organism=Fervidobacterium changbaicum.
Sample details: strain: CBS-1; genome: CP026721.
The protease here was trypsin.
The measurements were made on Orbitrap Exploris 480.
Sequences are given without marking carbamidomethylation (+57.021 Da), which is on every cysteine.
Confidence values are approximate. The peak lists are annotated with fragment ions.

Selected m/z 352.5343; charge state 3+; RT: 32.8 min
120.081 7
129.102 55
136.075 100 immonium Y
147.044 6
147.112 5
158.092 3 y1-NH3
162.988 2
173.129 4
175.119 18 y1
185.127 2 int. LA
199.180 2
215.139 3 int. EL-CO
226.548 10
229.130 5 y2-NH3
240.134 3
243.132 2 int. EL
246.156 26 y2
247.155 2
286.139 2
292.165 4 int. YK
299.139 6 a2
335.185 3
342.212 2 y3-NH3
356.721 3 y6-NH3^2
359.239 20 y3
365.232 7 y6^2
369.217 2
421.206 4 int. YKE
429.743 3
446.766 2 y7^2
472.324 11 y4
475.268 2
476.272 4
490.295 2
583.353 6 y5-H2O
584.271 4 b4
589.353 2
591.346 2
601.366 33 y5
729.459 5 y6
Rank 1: YYKELLAR
Probability correct: 99%
Cleavages seen: 7 of 7
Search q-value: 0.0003
Protein: DNA replication and repair protein RecF (recF, A0ABX5QS01)
Location: 257-264
Precursor neutral mass: 1054.581 Da
Order not fixed by the main ion series: none